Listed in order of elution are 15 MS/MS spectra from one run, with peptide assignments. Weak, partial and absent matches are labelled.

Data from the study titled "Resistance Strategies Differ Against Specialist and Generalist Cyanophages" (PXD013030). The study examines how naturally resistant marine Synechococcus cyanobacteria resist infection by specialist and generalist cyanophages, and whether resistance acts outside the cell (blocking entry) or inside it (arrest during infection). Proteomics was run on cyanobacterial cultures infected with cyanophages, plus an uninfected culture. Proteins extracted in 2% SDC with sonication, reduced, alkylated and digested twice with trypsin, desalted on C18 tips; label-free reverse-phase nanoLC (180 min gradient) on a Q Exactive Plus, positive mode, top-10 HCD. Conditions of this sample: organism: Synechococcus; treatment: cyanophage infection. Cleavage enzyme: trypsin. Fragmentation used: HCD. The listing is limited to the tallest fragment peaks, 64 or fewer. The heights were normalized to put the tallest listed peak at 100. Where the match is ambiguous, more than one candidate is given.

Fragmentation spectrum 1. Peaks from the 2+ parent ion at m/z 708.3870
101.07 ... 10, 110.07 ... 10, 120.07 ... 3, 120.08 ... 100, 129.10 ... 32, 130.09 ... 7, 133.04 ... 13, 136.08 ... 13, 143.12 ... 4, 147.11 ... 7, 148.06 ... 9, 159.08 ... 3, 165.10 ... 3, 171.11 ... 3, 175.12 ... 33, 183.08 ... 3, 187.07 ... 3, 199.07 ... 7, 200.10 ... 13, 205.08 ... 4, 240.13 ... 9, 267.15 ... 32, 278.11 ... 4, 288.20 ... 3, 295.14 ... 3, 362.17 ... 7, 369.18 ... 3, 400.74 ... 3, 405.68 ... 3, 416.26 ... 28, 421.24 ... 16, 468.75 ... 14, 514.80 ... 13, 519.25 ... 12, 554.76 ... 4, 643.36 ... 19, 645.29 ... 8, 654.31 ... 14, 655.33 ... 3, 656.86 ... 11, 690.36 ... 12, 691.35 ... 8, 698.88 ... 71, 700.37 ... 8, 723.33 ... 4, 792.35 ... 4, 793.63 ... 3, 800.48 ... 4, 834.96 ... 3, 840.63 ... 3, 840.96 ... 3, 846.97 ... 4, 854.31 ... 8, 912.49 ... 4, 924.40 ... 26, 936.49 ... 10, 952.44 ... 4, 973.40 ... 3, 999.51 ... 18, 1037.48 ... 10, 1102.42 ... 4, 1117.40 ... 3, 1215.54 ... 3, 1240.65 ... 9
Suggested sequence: EKEVELRDQIR via the M+1 peak
Chance of being right: 99%
Fragment annotation:
- immonium Q, 101.07
- y1+, 175.12
- b2-H2O+, 240.13
- y2+, 288.20
- b3-H2O+, 369.18
- y6++, 400.74
- y3+, 416.26
- y8++, 514.80
- y10++, 643.36
- precursor-H2O++, 698.88
- y6+, 800.48
- y7-NH3+, 912.49
- b8+, 999.51
- b10+, 1240.65

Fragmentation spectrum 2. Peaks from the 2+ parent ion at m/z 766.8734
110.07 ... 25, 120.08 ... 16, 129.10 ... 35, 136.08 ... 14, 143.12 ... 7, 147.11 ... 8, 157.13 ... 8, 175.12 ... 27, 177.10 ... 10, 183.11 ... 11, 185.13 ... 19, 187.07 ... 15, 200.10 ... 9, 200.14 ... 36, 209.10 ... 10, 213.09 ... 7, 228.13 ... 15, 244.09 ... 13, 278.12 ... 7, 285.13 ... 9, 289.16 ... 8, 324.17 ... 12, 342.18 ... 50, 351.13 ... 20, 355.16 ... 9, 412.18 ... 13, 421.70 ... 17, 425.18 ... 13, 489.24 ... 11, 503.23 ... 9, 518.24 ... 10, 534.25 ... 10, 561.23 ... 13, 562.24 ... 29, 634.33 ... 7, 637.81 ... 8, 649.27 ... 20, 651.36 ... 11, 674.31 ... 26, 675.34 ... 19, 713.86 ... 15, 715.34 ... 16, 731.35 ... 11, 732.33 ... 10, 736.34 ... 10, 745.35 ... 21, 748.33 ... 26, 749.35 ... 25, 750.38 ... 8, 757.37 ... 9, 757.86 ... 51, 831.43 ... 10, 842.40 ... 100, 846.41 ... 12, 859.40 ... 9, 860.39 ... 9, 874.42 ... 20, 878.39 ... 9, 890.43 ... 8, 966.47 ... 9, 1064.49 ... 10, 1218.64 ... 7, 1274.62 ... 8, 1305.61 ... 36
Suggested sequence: ALVGQSVM(ox)NVDNGGR
Chance of being right: 65%
Fragment annotation:
- a2+, 157.13
- y1+, 175.12
- b2+, 185.13
- y3+, 289.16
- y5+, 518.24
- y7+, 731.35
- precursor-H2O++, 757.86
- y8-H2O+, 860.39
- y8+, 878.39
- y10+, 1064.49

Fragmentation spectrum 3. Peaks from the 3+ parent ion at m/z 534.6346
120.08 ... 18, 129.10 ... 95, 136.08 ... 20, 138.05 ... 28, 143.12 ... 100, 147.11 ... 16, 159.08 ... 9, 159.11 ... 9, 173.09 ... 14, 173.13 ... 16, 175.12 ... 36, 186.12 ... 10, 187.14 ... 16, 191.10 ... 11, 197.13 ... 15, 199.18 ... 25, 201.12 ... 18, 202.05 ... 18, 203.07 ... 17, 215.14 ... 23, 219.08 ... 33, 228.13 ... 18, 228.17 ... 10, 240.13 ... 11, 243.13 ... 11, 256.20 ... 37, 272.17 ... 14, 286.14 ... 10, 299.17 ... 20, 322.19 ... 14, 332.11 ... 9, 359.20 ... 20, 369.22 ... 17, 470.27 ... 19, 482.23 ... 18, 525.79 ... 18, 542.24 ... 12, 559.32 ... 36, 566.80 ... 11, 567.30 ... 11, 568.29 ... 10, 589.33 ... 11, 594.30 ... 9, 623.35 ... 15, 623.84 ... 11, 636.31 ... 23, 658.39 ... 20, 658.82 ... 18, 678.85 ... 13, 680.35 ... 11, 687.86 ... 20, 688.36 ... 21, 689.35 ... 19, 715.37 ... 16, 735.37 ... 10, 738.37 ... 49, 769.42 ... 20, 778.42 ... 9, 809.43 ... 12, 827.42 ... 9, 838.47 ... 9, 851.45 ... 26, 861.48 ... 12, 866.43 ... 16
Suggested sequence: VKELGDVSK(cam)SDLVR
Chance of being right: 35%
Fragment annotation:
- y1+, 175.12
- b2+, 228.17
- y10++, 566.80
- y10++ isotope, 567.30
- y5+, 589.33
- y11++, 623.35
- y12-H2O++, 678.85
- y12++, 687.86
- y12++ isotope, 688.36
- y7+, 861.48

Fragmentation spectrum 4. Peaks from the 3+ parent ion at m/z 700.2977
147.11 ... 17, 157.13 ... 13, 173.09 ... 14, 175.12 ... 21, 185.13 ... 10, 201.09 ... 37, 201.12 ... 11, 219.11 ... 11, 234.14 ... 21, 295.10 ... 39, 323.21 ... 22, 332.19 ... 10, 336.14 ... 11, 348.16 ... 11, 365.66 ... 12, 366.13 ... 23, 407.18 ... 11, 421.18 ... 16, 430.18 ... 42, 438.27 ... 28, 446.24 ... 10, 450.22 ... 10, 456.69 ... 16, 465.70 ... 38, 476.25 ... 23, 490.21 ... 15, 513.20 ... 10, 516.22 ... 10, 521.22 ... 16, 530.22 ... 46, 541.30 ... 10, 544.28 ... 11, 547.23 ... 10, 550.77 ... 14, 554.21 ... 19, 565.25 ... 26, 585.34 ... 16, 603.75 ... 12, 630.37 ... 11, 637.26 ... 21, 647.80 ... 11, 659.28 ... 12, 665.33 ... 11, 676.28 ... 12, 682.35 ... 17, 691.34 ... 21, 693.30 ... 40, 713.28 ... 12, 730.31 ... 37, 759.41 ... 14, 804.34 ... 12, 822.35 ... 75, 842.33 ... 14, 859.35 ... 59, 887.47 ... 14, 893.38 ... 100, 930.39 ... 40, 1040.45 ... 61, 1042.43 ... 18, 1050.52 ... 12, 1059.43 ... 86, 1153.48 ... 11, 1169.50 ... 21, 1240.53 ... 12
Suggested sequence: QDRDSGAEAEFAEQS(fo)SESK
Chance of being right: 85%
Alternative assignments: QDRDSGAEAEFAEQSS(fo)ESK 5%
Same sequence; the site is what is uncertain.
Fragment annotation, assuming the first:
- y1+, 147.11
- y3-H2O++, 173.09
- internal AE, 201.09
- internal FA, 219.11
- y2+, 234.14
- internal AEF, 348.16
- b7++, 365.66
- b8-H2O++, 421.18
- b8++, 430.18
- y4+, 450.22
- b9-H2O++, 456.69
- b9++, 465.70
- b10-H2O++, 521.22
- b10++, 530.22
- y5-H2O+, 547.23
- y5+, 565.25
- b11++, 603.75
- y6-NH3+, 676.28
- y6+, 693.30
- b7-NH3+, 713.28
- b7+, 730.31
- y7-H2O+, 804.34
- y7+, 822.35
- b8-NH3+, 842.33
- b8+, 859.35
- y8+, 893.38
- b9+, 930.39
- y9+, 1040.45
- b10+, 1059.43
- y10+, 1169.50
- y11+, 1240.53

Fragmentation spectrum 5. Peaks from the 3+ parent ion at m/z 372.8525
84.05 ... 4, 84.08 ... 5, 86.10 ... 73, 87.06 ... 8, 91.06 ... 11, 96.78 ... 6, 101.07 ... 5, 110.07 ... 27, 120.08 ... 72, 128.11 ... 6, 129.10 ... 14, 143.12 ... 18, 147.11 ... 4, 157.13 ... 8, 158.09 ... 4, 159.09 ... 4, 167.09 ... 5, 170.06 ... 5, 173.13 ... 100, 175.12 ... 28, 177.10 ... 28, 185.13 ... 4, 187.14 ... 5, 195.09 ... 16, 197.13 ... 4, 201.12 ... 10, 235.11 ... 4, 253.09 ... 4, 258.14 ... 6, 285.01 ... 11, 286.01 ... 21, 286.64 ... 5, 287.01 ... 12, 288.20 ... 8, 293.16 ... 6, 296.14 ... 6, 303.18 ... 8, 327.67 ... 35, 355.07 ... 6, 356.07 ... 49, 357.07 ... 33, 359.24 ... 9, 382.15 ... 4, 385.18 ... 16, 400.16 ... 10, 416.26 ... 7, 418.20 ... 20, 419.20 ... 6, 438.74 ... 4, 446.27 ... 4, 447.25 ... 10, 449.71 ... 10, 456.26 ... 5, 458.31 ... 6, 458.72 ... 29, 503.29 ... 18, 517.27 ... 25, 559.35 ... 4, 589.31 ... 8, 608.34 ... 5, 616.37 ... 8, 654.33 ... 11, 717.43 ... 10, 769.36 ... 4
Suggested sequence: SIFDHVQN(deam)R
Chance of being right: 90%
Alternative assignments: SIFDHVQ(deam)NR 10%
Same sequence; the site is what is uncertain.
Fragment annotation, assuming the first:
- immonium Q-NH3, 84.05
- immonium L/I, 86.10
- immonium Q, 101.07
- immonium H, 110.07
- immonium F, 120.08
- y1-NH3+, 158.09
- a2+, 173.13
- y1+, 175.12
- b2+, 201.12
- internal DH, 253.09
- y5++, 327.67
- y6++, 385.18
- internal FDH, 400.16
- y3+, 418.20
- y7-H2O++, 449.71
- y7++, 458.72
- y4+, 517.27
- y5+, 654.33
- y6+, 769.36

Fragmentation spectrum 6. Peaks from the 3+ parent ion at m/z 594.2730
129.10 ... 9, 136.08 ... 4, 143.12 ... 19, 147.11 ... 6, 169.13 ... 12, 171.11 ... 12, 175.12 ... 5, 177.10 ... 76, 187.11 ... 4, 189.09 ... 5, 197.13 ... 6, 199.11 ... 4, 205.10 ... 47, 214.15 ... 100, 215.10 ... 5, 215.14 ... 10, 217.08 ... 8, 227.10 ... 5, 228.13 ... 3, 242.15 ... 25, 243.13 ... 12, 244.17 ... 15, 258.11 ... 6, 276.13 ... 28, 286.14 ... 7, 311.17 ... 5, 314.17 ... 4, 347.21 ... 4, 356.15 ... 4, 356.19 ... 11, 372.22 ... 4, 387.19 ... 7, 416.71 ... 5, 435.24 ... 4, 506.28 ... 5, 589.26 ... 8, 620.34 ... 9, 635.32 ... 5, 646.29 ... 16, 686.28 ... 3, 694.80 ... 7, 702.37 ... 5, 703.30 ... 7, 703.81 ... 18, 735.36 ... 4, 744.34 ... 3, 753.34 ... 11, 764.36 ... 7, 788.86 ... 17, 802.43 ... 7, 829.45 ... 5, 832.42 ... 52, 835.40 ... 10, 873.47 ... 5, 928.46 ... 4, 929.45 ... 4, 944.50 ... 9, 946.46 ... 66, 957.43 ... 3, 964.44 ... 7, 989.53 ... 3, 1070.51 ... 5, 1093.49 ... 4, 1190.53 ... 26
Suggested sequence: no confident match

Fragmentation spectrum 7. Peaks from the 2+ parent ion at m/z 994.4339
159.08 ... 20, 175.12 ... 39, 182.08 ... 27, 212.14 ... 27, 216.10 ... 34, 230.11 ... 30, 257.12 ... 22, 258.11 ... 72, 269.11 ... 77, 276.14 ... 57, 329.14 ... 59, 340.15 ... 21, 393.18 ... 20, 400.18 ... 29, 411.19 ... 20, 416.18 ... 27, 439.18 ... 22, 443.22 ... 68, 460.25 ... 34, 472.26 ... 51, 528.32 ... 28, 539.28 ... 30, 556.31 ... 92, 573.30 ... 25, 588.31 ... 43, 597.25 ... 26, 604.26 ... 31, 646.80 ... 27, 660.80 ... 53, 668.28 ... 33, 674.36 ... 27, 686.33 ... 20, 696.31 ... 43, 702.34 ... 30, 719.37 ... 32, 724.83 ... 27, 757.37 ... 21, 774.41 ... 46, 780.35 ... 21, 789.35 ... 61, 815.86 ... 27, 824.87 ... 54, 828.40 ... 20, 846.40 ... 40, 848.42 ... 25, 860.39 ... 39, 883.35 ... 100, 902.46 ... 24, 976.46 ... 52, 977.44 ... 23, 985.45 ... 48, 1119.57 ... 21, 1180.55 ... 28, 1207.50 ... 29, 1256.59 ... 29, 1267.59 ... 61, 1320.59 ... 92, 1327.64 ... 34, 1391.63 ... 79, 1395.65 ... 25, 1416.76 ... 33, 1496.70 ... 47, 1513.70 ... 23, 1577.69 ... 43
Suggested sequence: KM(ox)PVTTGDC(cam)SNIAGEAASY
Chance of being right: 90%
Fragment annotation:
- internal TG, 159.08
- y1+, 182.08
- b2-CH4SO+, 212.14
- internal AAS, 230.11
- internal AGE, 258.11
- y2+, 269.11
- b2+, 276.14
- internal AGEA, 329.14
- y3+, 340.15
- y4-H2O+, 393.18
- y4+, 411.19
- b4+, 472.26
- b5+, 573.30
- y6+, 597.25
- b11++, 604.26
- b12++, 660.80
- y7+, 668.28
- b6+, 674.36
- b13++, 696.31
- b14++, 724.83
- b15-H2O++, 780.35
- b15++, 789.35
- b16-H2O++, 815.86
- b16++, 824.87
- b8-H2O+, 828.40
- b8+, 846.40
- b17++, 860.39
- b11+, 1207.50
- b12-CH4SO+, 1256.59
- b12+, 1320.59
- b13-CH4SO+, 1327.64
- b13+, 1391.63
- b15-CH4SO+, 1513.70
- b15+, 1577.69

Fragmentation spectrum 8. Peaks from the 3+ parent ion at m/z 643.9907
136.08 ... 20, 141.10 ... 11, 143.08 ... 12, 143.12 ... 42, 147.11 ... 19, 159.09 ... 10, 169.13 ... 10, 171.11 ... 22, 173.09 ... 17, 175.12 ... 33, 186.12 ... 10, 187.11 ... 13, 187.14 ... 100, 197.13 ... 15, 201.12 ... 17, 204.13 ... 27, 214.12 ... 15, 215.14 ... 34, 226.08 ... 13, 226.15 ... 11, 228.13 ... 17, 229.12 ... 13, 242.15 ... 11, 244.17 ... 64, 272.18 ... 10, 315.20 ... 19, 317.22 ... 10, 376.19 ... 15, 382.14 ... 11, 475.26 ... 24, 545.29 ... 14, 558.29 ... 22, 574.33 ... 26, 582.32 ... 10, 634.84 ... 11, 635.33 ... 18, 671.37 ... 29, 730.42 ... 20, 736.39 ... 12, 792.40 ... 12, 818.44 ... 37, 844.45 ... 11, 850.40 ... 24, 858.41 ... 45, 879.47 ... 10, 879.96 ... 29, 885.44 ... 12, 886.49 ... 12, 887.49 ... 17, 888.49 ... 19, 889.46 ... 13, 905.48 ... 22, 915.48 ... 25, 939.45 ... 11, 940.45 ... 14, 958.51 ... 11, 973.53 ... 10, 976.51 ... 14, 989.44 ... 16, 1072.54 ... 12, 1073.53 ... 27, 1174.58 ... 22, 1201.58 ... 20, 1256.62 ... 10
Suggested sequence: unknown

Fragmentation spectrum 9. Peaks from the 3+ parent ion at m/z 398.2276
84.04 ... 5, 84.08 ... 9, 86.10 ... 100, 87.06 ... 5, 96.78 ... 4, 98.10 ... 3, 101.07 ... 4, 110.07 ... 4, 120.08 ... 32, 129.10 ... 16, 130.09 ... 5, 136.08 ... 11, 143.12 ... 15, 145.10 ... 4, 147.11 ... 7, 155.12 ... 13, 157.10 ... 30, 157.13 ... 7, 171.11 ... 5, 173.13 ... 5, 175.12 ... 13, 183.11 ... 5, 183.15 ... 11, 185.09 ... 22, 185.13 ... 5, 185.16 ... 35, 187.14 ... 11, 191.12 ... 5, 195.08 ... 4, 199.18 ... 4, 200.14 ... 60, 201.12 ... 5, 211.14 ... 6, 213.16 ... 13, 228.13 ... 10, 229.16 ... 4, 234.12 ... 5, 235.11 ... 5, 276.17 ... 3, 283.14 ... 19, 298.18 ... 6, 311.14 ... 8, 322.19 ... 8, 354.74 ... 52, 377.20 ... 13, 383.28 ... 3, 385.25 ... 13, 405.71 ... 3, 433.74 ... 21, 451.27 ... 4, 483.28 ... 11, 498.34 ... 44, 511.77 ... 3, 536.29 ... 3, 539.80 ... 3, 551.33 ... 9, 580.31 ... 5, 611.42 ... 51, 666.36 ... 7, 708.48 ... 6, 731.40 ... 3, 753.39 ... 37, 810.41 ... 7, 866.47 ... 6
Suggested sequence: no confident match

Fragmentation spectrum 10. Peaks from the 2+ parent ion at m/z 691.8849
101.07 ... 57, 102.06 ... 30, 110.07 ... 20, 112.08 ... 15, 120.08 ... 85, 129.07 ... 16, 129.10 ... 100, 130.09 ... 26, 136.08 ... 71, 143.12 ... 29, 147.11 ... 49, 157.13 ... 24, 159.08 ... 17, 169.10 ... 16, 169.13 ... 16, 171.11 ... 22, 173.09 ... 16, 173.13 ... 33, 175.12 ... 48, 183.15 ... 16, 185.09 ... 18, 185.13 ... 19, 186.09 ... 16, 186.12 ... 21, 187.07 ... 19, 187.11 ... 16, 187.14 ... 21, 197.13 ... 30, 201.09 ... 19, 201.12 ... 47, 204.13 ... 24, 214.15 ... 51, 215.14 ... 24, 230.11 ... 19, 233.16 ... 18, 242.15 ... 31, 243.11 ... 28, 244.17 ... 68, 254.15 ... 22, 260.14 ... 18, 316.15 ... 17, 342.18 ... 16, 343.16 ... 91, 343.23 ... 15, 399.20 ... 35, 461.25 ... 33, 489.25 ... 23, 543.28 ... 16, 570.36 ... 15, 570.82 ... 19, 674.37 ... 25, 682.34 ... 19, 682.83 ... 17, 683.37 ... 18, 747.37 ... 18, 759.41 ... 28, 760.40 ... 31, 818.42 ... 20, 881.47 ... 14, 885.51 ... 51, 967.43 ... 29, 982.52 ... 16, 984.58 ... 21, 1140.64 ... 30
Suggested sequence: GGQK(fo)VDTVVGAVPK
Chance of being right: 90%
Fragment annotation:
- immonium Q, 101.07
- y1-H2O+, 129.10
- y1-NH3+, 130.09
- y1+, 147.11
- b3+, 243.11
- y2+, 244.17
- y3+, 343.23
- b4+, 399.20
- y6+, 570.36
- precursor-NH3++, 683.37
- y9+, 885.51
- y10+, 984.58

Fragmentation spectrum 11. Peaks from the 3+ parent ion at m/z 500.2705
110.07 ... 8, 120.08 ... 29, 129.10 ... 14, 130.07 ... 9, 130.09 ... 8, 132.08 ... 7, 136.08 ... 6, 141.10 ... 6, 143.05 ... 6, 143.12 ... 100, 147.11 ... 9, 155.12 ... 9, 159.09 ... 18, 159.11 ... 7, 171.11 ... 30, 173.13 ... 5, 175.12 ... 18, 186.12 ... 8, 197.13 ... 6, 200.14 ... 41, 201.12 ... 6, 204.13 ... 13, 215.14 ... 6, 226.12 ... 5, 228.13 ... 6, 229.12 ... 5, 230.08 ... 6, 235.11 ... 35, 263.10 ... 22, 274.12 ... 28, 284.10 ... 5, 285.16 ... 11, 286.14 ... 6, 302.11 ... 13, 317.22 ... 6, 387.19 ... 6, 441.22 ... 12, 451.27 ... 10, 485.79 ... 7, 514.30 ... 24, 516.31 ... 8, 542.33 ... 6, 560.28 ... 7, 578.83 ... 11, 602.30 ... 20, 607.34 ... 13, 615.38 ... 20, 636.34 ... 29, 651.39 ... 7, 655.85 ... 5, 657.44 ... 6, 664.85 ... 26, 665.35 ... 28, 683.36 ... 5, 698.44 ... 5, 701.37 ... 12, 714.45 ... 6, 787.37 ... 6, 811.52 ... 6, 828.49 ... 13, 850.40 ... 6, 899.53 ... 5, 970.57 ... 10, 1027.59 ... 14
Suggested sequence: no peptide assigned

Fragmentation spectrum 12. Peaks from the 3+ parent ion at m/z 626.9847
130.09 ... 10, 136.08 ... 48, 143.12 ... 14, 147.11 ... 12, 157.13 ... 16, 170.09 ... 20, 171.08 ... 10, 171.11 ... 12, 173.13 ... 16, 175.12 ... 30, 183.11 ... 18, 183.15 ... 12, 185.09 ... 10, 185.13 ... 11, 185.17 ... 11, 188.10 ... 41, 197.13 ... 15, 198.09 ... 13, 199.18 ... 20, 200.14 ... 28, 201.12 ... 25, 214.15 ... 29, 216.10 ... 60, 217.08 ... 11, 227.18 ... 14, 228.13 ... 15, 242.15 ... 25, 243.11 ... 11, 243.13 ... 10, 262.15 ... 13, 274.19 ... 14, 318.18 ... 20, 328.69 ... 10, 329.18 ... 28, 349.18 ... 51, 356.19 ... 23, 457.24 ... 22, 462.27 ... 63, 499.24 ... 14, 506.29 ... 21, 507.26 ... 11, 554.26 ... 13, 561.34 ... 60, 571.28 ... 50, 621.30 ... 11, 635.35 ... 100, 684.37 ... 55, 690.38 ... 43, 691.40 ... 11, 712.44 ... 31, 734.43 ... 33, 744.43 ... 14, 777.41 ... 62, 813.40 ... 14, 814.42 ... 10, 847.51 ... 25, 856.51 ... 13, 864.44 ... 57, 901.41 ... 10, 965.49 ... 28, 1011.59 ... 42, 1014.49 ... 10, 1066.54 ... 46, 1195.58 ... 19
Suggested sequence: (cam)-SAIQNIETTSSEVLSSR
Chance of being right: 70%
Fragment annotation:
- internal AI-CO, 157.13
- internal LS-CO, 173.13
- y1+, 175.12
- internal LS-H2O, 183.11
- internal AI, 185.13
- a2+, 188.10
- b2-H2O+, 198.09
- internal NI-CO, 200.14
- internal LS, 201.12
- internal IQ-CO, 214.15
- b2+, 216.10
- internal SE, 217.08
- internal NI, 228.13
- internal IQ, 242.15
- internal QN, 243.11
- internal IE, 243.13
- y2+, 262.15
- b3+, 329.18
- y3+, 349.18
- internal IQN, 356.19
- b4+, 457.24
- y4+, 462.27
- b5-NH3+, 554.26
- y5+, 561.34
- b5+, 571.28
- b6+, 684.37
- y6+, 690.38
- y7+, 777.41
- b7+, 813.40
- y8+, 864.44
- y9+, 965.49
- y10+, 1066.54
- y11+, 1195.58

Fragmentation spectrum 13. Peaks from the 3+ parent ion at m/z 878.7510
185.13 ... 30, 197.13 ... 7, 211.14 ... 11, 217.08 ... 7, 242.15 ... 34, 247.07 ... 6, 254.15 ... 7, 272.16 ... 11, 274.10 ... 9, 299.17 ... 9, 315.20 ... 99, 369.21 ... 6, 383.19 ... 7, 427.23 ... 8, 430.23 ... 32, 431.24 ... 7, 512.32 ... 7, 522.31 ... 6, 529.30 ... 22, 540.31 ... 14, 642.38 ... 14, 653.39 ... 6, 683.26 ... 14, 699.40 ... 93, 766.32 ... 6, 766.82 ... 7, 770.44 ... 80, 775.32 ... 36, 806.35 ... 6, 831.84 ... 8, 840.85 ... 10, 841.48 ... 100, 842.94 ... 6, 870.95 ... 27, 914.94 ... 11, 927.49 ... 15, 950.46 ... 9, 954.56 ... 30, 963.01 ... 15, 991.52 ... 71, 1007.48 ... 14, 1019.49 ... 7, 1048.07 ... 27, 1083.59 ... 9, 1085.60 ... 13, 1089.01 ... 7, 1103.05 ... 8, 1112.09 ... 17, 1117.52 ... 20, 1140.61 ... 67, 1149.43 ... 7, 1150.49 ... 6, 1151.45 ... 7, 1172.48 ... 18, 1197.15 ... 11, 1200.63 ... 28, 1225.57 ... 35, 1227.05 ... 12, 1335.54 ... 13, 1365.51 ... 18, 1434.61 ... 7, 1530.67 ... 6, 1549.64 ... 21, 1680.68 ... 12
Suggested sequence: AISEGYNAATGDYVDMLAAGIVDPAK with a sodium ion in place of a proton (+21.982 Da) (unlocalised)
Chance of being right: 90%
Fragment annotation:
- b2+, 185.13
- internal SE, 217.08
- internal AGI, 242.15
- internal DM, 247.07
- b3-H2O+, 254.15
- b3+, 272.16
- internal SEG, 274.10
- y3+, 315.20
- b4-H2O+, 383.19
- y4+, 430.23
- y5+, 529.30
- y6+, 642.38
- y7+, 699.40
- y8+, 770.44
- y9+, 841.48
- y18++, 914.94
- y19++, 950.46
- y10+, 954.56
- y20++, 1007.48
- y11+, 1085.60
- y21++, 1089.01
- y22++, 1117.52
- b12+, 1172.48
- y12+, 1200.63
- y24++, 1225.57
- b13+, 1335.54
- b14+, 1434.61
- b15+, 1549.64
- b16+, 1680.68

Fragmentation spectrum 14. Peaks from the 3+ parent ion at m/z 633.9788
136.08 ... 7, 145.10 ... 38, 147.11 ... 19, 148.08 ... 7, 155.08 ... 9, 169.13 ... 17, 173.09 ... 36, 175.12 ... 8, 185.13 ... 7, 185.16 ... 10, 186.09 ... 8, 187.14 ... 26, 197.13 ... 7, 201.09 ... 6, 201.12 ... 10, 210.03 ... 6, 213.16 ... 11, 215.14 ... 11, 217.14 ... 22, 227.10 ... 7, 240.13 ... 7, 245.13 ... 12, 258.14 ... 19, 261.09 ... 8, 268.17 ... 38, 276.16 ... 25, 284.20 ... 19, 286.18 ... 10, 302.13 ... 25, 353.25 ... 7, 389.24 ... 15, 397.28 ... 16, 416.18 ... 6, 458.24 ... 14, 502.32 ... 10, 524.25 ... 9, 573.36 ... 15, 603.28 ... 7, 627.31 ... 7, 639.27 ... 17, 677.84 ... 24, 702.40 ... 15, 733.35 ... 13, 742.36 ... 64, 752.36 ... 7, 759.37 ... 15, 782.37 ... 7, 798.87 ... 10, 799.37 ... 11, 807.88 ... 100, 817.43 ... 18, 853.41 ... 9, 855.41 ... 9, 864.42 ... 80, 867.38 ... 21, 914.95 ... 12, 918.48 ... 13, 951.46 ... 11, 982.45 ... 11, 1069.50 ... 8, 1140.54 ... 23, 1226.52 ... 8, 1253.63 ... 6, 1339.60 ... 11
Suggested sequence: ATLMETIAETDEALIEK plus a sodium ion in place of a proton (+21.982 Da), site not determined
Chance of being right: 90%
Fragment annotation:
- a2+, 145.10
- y1+, 147.11
- b2-H2O+, 155.08
- b2+, 173.09
- internal IA, 185.13
- internal TL-CO, 187.14
- internal TL-H2O, 197.13
- internal EA, 201.09
- internal TL, 215.14
- internal LM-CO, 217.14
- internal LM, 245.13
- y2-H2O+, 258.14
- internal ME, 261.09
- b3-H2O+, 268.17
- y2+, 276.16
- b3+, 286.18
- y3+, 389.24
- y4+, 502.32
- y5+, 573.36
- y11++, 627.31
- y12++, 677.84
- y6+, 702.40
- y13-H2O++, 733.35
- y13++, 742.36
- y14-H2O++, 798.87
- y14-NH3++, 799.37
- y14++, 807.88
- y7+, 817.43
- y15-H2O++, 855.41
- y15++, 864.42
- y16++, 914.95
- y8+, 918.48
- b9+, 982.45
- y9+, 1069.50
- y10+, 1140.54

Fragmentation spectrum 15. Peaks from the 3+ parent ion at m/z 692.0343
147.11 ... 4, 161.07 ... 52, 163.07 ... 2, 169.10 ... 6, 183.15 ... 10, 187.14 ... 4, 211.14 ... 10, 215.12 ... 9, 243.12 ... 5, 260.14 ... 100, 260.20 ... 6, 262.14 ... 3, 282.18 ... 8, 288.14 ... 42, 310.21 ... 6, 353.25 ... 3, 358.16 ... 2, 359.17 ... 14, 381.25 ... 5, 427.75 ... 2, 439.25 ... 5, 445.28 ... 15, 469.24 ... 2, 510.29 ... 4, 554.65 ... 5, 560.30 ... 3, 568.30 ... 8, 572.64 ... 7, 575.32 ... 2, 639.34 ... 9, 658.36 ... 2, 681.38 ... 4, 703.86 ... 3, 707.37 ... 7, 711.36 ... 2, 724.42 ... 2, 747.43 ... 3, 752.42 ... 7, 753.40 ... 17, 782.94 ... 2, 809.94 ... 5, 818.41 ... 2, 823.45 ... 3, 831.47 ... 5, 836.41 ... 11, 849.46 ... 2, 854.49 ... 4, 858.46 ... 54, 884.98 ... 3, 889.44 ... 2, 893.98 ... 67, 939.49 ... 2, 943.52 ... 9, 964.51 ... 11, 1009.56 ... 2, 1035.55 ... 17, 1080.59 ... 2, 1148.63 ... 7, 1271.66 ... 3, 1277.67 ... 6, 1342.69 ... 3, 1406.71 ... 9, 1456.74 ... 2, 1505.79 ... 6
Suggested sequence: (cam)-MVAPIVEEIAKEFDGQIK
Chance of being right: 75%
Alternative assignments: M(cam)VAPIVEEIAKEFDGQIK 10%
Same sequence; the site is what is uncertain.
Fragment annotation, assuming the first:
- y1+, 147.11
- a1+, 161.07
- internal AP, 169.10
- internal PI-CO, 183.15
- internal PI, 211.14
- a2+, 260.14
- y2+, 260.20
- internal API, 282.18
- b2+, 288.14
- internal PIV, 310.21
- internal VEE, 358.16
- b3+, 359.17
- internal VAPI, 381.25
- internal PIVE, 439.25
- y4+, 445.28
- y5+, 560.30
- internal PIVEE, 568.30
- y15+++, 572.64
- y11++, 639.34
- internal PIVEEI, 681.38
- y12++, 703.86
- y6+, 707.37
- y13++, 753.40
- y14++, 809.94
- y7-H2O+, 818.41
- y7+, 836.41
- y15-H2O++, 849.46
- y15++, 858.46
- y16-H2O++, 884.98
- y16++, 893.98
- y17++, 943.52
- y8+, 964.51
- y9+, 1035.55
- y10+, 1148.63
- y11+, 1277.67
- y12+, 1406.71
- y13+, 1505.79